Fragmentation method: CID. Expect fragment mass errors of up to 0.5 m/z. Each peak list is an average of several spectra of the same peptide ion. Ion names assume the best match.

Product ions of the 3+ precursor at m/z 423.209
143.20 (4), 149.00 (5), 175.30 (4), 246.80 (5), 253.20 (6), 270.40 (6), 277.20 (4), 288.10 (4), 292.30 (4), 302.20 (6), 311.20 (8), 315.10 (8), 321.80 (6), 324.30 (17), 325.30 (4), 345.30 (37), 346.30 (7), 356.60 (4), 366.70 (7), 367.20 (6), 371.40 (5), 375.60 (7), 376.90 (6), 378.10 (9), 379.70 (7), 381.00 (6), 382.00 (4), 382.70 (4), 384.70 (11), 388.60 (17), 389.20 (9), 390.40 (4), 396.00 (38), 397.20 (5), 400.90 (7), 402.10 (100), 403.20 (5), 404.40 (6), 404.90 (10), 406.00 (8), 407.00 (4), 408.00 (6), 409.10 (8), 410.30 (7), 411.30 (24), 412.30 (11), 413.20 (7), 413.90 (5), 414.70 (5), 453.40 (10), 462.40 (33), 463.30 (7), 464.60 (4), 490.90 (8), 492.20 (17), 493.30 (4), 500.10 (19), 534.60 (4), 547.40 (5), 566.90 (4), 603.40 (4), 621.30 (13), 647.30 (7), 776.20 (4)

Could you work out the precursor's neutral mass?
The expression (m/z − 1.00728) × 3 evaluates to 1266.605 Da.

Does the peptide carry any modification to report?
Yes, it bears oxidation on M5 and oxidation on M7.

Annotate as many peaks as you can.
288.10 y2, 324.30 b5++, 345.30 y3, 384.70 y6++, 388.60 b6++, 453.40 b7-H2O++, 462.40 b7++, 490.90 b8++ or y8-H2O++, 492.20 y4, 493.30 y4 iso1, 500.10 b4 or y8++, 621.30 y5, 647.30 b5, 776.20 b6

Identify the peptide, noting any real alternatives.
LRTEM(+15.99)EM(+15.99)GLR
Probability correct: 0.99

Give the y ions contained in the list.
y2, y3, y4, y5 and y6.

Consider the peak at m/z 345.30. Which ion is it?
The ion observed at m/z 345.30 is y3. It represents the last 3 residues (GLR), charge 1+.